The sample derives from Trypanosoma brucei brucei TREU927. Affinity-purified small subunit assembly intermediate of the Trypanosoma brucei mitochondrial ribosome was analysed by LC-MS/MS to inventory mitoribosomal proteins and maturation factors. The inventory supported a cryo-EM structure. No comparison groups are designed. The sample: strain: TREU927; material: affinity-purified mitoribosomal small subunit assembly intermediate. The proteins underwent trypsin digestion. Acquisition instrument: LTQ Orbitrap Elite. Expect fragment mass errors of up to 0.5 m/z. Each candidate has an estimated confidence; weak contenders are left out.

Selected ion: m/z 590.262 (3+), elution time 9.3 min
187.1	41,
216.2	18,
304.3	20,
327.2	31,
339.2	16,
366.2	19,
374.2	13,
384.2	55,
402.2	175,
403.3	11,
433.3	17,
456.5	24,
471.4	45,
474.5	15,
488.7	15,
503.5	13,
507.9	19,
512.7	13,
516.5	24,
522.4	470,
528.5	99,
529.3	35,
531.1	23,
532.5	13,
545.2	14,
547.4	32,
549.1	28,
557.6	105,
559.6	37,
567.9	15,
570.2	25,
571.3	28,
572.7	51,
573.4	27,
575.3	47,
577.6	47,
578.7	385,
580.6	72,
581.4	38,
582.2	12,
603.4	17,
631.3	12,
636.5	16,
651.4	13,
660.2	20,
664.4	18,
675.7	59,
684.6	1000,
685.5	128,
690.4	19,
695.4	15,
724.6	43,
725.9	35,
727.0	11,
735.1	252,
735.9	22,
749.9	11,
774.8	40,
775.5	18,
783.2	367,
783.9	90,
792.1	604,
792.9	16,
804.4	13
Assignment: GENTPVDDHNSGIEER
Posterior probability: 99%
Alternatives: n/a
PTMs: none; Share of listed intensity explained: 44%; Bond coverage: 3 of 15; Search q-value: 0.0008; Source protein: RNA-editing substrate-binding complex 6 protein domain-containing protein (Tb06.4M18.600, Q584T3); Protein positions: 631-646; Species: Trypanosoma brucei; Observed mass: 1767.764 Da; Order not fixed by the main ion series: G1-E2, P5-R16
Interpreted peaks:
b2	187.1
b4-H2O	384.2
b4	402.2
b4 isotope	403.3
y14³⁺ or y9²⁺	528.5
y12²⁺	684.6
y13²⁺	735.1
y14²⁺	792.1